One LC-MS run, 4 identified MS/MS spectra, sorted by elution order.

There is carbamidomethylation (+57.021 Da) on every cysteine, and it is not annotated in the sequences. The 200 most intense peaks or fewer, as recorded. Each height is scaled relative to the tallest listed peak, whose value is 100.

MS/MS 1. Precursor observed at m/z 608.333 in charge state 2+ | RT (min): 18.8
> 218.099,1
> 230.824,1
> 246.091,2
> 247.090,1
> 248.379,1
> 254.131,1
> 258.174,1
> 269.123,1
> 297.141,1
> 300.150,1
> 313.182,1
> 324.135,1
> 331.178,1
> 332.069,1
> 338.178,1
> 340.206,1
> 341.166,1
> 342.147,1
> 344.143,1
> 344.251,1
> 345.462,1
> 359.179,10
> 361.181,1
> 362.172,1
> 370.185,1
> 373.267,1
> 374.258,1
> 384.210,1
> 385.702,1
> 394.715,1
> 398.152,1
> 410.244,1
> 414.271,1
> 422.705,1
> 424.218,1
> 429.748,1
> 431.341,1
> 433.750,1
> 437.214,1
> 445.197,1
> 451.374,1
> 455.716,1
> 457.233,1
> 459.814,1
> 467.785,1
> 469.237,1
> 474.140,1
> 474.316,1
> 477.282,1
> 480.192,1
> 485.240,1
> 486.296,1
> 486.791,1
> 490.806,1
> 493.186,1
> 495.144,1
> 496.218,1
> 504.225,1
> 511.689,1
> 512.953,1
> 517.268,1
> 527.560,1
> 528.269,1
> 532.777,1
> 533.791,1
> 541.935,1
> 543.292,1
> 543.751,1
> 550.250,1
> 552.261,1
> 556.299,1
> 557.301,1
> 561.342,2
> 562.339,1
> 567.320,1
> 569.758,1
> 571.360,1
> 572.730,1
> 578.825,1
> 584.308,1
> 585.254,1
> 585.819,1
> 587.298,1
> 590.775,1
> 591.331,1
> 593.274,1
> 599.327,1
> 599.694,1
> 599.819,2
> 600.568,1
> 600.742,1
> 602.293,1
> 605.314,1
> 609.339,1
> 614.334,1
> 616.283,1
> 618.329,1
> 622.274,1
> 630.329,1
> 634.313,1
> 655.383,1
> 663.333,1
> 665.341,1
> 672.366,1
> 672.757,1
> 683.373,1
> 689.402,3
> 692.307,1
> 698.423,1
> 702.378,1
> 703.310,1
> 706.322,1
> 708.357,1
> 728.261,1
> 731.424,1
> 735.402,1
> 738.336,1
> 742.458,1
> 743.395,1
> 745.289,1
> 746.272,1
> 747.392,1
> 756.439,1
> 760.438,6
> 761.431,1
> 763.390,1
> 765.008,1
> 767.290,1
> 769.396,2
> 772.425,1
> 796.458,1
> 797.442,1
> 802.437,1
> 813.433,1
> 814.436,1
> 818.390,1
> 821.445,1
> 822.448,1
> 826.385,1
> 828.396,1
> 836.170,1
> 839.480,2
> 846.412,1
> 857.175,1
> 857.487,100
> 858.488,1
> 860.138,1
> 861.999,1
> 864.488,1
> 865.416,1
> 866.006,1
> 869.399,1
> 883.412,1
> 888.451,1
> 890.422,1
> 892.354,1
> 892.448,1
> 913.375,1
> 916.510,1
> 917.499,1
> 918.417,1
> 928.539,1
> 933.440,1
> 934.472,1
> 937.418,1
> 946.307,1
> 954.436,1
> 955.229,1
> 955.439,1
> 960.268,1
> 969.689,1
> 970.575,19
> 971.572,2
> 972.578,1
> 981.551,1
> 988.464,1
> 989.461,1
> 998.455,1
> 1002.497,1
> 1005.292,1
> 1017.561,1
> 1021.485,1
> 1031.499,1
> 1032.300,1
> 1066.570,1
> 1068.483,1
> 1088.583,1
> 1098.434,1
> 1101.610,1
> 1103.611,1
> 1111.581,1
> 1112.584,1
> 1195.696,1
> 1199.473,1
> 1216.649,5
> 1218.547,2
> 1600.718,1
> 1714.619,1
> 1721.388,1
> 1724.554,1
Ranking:
1. NMLPAQSTVVR 99%
Cleavages seen: 7 of 10 | Residues the ladder does not order: T8-R11
Peak labels: 857.49 (y8); 970.58 (y9); 359.18 (b3); 760.44 (y7); 689.40 (y6); 246.09 (b2); 971.57 (y9 13C); 839.48 (y8-H2O); 561.34 (y5); 599.82 (p-NH3++); 218.10 (a2); 342.15 (b3-NH3); 858.49 (y8 13C); 826.39 (b8-NH3); 672.37 (y6-NH3); 341.17 (b3-H2O); 474.32 (y4); 477.28 (y9-NH3++); 599.33 (p-H2O++); 584.31 (internal PAQSTV); 485.24 (internal PAQST); 410.24 (internal LPAQ); 1101.61 (y10); 331.18 (a3); 972.58 (y9 13C2)

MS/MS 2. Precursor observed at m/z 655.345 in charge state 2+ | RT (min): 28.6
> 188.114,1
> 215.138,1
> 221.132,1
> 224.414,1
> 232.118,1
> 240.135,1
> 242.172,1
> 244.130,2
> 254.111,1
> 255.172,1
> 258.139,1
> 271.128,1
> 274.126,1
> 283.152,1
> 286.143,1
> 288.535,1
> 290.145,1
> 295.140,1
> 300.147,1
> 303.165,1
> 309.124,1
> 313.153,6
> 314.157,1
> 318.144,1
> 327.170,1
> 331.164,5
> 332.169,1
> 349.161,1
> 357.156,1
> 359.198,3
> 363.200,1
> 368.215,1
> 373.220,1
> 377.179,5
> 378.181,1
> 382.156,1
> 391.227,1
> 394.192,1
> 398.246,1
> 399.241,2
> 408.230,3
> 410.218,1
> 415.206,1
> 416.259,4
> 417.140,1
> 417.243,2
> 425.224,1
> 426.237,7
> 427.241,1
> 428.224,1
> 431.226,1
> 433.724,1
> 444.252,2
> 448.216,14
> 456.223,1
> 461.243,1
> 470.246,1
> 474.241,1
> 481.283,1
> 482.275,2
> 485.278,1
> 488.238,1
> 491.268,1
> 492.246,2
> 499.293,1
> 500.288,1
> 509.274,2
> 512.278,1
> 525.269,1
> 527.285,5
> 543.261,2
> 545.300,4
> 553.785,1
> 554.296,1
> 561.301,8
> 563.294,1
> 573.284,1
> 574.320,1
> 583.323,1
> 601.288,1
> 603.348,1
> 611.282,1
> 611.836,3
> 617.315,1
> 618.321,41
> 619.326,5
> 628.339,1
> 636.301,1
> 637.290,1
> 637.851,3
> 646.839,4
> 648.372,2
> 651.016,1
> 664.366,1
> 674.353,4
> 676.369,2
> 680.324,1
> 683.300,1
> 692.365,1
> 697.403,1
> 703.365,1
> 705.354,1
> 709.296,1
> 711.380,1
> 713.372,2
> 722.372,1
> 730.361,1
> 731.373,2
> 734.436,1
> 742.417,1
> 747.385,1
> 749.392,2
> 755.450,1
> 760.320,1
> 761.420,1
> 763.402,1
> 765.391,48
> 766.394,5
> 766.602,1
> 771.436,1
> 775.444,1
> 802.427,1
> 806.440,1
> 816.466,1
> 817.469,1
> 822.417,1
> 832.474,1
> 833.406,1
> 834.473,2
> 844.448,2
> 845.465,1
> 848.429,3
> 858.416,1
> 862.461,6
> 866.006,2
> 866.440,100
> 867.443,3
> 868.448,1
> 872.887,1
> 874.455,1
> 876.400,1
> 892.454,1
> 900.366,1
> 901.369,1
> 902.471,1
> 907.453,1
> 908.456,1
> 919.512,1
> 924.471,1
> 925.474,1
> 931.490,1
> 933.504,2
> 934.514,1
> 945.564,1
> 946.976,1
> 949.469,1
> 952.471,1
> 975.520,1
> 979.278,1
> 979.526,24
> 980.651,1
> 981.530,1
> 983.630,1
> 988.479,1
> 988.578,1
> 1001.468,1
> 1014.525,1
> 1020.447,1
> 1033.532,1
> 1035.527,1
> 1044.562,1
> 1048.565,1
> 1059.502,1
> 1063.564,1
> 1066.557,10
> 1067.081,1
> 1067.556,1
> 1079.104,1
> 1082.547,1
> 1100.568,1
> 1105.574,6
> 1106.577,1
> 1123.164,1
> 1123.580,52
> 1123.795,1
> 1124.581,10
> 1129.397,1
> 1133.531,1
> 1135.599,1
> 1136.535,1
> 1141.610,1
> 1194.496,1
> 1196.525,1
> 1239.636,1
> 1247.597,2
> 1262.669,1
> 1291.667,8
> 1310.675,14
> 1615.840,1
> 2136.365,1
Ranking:
1. SVGSITFGIASDR 99%
Cleavages seen: 10 of 12 | Residues the ladder does not order: S1-V2, D12-R13
Peak labels: 866.44 (y8); 1123.58 (y11); 765.39 (y7); 618.32 (y6); 979.53 (y9); 448.22 (y4); 1066.56 (y10); 1124.58 (y11 13C); 561.30 (y5); 426.24 (b5-H2O); 1105.57 (y11-H2O); 862.46 (b9); 313.15 (b4-H2O); 766.39 (y7 13C); 377.18 (y3); 331.16 (b4); 527.29 (b6-H2O); 619.33 (y6 13C); 545.30 (b6); 674.35 (b7-H2O); 867.44 (y8 13C); 848.43 (y8-H2O); 731.37 (b8-H2O); 444.25 (b5); 834.47 (a9); 933.50 (b10); 244.13 (b3); 749.39 (b8); 692.37 (b7); 664.37 (a7); 747.39 (y7-H2O); 525.27 (y10-NH3++); 1106.58 (y11-H2O 13C); 303.17 (a4); 1067.56 (y10 13C); 427.24 (b5-H2O 13C); 433.72 (y8++); 378.18 (y3 13C); 868.45 (y8 13C2); 553.79 (y11-NH3++); 332.17 (b4 13C); 934.51 (b10 13C); 314.16 (b4-H2O 13C); 290.15 (y2); 215.14 (internal IT)

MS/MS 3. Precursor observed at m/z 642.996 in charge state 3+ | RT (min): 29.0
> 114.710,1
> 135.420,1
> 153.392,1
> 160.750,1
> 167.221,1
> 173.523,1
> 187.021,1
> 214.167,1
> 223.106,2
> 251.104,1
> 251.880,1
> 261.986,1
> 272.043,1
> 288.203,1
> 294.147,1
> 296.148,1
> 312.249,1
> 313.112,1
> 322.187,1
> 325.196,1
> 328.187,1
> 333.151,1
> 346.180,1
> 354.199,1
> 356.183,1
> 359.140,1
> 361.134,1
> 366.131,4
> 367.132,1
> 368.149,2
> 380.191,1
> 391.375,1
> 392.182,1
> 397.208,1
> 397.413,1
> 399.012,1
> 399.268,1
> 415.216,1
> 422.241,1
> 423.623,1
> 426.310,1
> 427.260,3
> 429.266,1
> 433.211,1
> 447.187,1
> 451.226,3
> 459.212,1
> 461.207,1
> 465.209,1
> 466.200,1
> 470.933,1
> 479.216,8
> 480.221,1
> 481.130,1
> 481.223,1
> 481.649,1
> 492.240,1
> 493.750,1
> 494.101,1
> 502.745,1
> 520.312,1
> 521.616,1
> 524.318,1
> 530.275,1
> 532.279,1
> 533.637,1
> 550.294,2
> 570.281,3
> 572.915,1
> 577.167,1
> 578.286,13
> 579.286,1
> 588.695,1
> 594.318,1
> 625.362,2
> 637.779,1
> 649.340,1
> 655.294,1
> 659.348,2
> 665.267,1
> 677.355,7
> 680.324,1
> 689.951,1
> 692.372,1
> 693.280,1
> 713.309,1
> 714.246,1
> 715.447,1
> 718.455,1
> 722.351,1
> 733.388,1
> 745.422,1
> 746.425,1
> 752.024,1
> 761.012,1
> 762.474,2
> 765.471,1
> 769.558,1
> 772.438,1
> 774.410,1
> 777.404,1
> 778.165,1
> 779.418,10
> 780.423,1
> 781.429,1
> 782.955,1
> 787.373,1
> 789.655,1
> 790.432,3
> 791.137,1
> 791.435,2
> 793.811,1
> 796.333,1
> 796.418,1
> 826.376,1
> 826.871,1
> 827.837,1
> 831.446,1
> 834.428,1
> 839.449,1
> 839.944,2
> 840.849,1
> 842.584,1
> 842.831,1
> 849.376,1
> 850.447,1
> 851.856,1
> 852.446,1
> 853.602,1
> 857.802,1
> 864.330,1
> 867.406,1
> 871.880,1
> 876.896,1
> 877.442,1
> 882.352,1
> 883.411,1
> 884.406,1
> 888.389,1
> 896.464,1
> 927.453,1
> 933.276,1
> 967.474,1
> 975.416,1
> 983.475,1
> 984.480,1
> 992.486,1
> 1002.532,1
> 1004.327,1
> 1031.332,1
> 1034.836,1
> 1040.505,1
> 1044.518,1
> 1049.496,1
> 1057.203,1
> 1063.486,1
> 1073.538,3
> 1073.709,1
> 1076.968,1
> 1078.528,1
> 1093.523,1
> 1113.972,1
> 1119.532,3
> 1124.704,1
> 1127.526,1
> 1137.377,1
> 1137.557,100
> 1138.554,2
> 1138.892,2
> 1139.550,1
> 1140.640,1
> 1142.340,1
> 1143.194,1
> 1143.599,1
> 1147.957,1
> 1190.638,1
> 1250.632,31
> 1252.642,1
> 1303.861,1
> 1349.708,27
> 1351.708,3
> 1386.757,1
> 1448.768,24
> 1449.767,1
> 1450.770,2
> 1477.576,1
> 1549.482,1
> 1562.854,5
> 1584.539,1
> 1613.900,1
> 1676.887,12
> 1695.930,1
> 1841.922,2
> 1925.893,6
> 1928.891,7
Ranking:
1. SYDLVVIPGGM[+15.9949]PGAEHLR 90%
Cleavages seen: 10 of 17 | Residues the ladder does not order: S1-Y2, G10-M11, P12-H16, L17-R18
Peak labels: 1137.56 (y11); 1250.63 (y12); 1349.71 (y13); 1448.77 (y14); 578.29 (b5); 1676.89 (y16); 779.42 (y7); 479.22 (b4); 677.36 (b6); 366.13 (b3); 427.26 (internal DLVV); 1119.53 (y11-H2O); 790.43 (b7); 1450.77 (y14 13C2); 1138.55 (y11 13C); 659.35 (b6-H2O); 550.29 (a5); 223.11 (a2); 791.44 (b7 13C); 1449.77 (y14 13C); 781.43 (y15++); 461.21 (b4-H2O); 772.44 (b7-H2O); 1040.51 (y10); 328.19 (internal DLV); 983.48 (y9); 579.29 (b5 13C); 392.18 (internal YDL); 367.13 (b3 13C); 480.22 (b4 13C); 251.10 (b2); 1139.55 (y11 13C2); 492.24 (y9++); 780.42 (y7 13C); 359.14 (internal PGGM[+15.9949]); 288.20 (y2); 984.48 (y9 13C); 481.22 (b4 13C2)

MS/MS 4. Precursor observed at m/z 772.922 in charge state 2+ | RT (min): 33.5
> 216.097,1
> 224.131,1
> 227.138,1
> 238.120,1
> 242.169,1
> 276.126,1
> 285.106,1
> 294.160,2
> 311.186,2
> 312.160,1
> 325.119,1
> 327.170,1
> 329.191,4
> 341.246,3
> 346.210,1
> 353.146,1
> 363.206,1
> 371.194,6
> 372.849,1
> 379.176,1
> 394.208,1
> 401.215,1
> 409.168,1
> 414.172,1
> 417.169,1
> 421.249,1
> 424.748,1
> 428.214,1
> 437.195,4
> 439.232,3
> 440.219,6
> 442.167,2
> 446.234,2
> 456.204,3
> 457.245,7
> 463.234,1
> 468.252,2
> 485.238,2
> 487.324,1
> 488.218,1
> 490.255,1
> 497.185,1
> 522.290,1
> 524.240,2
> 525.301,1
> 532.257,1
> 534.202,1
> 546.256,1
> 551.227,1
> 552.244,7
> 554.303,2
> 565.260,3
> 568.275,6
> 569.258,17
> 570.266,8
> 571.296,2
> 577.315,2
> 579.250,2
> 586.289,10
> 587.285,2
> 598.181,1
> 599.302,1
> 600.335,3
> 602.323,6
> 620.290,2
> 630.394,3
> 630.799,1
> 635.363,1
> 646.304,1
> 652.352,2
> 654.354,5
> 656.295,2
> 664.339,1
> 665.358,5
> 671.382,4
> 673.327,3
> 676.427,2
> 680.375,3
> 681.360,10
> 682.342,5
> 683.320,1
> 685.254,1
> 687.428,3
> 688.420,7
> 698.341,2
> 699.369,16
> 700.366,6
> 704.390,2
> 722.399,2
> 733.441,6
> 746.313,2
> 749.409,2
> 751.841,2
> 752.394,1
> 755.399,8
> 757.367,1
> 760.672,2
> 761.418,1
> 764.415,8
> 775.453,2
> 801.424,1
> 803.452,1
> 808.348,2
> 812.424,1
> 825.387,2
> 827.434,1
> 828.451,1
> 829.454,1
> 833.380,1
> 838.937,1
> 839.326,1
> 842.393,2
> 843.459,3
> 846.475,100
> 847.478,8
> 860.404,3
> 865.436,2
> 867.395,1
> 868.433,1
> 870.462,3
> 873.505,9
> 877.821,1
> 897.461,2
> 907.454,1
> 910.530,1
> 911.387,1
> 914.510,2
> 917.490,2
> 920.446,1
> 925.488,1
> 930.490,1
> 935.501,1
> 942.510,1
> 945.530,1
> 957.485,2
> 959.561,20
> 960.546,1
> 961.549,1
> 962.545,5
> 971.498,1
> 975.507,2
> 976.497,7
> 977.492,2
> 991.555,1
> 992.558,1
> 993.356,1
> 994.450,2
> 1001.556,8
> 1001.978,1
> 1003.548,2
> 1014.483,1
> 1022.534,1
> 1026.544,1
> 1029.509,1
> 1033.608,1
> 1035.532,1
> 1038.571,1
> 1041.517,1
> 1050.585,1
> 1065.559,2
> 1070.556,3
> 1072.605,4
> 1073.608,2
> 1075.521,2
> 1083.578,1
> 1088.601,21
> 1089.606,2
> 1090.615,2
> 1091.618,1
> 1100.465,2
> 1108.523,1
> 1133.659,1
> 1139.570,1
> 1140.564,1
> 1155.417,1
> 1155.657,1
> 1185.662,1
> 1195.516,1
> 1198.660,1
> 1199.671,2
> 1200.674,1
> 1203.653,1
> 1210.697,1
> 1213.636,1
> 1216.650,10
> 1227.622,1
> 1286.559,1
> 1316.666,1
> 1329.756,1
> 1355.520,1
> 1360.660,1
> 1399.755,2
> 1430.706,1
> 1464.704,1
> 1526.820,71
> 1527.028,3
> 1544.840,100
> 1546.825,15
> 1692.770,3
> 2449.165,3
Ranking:
1. QSIQEIPFDQLVK 90%
Cleavages seen: 7 of 12 | Residues the ladder does not order: Q1-S2, F8-D9, Q10-K13
Peak labels: 1544.84 (p); 846.48 (y7); 1088.60 (y9); 959.56 (y8); 569.26 (b5-NH3); 699.37 (b6); 1216.65 (y10); 586.29 (b5); 681.36 (b6-H2O); 847.48 (y7 13C); 570.27 (b5-NH3 13C); 764.42 (p-NH3++); 457.25 (b4); 568.28 (b5-H2O); 440.22 (b4-NH3); 700.37 (internal PFDQLV); 371.19 (internal IQE); 682.34 (b6-NH3); 439.23 (b4-H2O); 749.41 (y6); 1090.62 (y9 13C2); 1089.61 (y9 13C); 1399.76 (y12-NH3); 488.22 (internal PFDQ); 1091.62 (y9 13C3); 1329.76 (y11); 828.45 (y7-H2O); 1198.66 (y10-H2O); 487.32 (y4); 312.16 (b3-NH3); 829.45 (y7-H2O 13C); 216.10 (b2); 925.49 (b8-H2O)

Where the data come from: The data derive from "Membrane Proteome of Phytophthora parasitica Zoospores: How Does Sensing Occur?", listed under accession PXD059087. Source species: Phytophthora nicotianae. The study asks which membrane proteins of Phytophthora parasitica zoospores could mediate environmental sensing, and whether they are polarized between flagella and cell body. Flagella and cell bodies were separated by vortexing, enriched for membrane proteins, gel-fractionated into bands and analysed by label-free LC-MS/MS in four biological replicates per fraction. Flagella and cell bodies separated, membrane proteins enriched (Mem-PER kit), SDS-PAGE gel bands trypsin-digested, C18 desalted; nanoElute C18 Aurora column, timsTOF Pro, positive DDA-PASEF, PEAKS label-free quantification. Conditions of this sample: material: zoospore flagella membrane fraction; time: zoospore stage; medium: V8 liquid medium, then 2% water agar for 7 days, zoospores released in water; extract: membrane-enriched (Mem-PER), SDS-PAGE gel band in-gel tryptic digest. For digestion, trypsin was used. MS used: timsTOF Pro.